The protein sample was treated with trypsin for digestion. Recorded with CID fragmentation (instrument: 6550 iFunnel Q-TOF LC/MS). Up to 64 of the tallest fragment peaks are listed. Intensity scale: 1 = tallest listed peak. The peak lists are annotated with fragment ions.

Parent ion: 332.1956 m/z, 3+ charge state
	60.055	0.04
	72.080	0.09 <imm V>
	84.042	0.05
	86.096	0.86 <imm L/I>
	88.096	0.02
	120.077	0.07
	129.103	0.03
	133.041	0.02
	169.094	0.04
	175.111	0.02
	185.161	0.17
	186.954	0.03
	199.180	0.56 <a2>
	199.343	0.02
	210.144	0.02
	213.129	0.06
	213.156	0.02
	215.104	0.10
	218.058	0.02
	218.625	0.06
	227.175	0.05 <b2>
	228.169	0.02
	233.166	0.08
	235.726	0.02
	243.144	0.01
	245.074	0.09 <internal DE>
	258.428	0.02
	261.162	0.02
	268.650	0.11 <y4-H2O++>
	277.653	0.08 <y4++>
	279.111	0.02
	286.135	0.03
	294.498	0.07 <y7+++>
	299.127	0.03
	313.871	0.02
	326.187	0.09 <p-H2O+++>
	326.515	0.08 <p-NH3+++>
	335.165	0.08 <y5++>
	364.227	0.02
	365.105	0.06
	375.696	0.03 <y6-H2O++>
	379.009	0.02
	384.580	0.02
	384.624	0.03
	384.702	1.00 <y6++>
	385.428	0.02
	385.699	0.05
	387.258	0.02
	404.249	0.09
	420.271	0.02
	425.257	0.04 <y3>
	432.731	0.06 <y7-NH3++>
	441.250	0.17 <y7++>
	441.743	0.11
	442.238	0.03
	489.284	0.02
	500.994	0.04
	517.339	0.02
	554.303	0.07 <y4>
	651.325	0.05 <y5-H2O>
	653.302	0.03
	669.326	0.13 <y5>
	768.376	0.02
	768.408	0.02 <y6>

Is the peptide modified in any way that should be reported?
No.

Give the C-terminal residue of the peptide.
Arginine (R)

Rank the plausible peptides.
LIVDEHLR - 98%